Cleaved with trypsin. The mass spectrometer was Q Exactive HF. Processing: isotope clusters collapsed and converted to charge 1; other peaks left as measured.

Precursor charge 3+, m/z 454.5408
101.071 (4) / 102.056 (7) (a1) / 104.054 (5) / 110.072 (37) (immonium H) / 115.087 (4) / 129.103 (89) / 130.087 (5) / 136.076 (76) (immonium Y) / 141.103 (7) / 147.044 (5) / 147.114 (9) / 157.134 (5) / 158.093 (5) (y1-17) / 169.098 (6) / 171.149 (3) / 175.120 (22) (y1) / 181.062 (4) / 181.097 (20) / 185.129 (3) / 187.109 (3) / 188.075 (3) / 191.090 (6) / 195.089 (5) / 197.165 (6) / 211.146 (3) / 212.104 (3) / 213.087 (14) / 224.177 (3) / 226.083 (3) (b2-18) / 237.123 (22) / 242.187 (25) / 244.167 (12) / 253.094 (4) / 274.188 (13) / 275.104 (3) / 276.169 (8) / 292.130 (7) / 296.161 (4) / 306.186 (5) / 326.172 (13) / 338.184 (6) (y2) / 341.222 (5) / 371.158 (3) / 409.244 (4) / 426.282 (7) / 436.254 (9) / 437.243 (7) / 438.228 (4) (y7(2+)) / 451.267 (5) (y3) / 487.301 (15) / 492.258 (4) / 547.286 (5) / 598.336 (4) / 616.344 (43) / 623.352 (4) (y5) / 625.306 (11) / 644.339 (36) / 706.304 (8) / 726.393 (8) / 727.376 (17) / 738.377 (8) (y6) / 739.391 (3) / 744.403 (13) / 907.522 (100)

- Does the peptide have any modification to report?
  The answer is no.

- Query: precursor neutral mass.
  From (m/z − 1.00728) × 3 we get 1360.601 Da.

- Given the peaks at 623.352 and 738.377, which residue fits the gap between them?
  Here the gap is 115.025, a match for aspartate (D) with its residue mass of 115.027.

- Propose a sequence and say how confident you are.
  ENGEGHDATLYR
How sure: 0.99
Other candidates: none

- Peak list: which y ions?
  y1, y2, y3, y5, y6 and y7.